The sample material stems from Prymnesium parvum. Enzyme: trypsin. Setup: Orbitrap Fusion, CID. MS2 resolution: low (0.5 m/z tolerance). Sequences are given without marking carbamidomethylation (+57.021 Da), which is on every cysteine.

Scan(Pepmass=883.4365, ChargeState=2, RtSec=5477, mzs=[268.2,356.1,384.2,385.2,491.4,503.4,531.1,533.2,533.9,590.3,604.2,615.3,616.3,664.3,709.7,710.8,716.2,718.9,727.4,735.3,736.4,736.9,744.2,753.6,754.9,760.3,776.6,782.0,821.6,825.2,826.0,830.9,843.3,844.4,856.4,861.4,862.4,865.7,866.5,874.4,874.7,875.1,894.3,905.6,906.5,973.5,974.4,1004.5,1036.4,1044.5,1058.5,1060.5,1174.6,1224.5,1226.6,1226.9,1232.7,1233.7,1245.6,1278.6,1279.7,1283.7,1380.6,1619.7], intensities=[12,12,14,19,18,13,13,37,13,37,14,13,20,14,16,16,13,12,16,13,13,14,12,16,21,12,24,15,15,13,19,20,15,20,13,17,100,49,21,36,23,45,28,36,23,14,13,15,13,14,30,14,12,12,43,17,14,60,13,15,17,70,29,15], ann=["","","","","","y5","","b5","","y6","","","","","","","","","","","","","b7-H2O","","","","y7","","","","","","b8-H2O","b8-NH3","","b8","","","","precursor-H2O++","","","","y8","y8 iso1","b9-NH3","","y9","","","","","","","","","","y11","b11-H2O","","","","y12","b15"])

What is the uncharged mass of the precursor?
1764.858 Da, calculated as (m/z − 1.00728) × 2.

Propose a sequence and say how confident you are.
VSQAFDNVEWSATALK
Match confidence: 0.99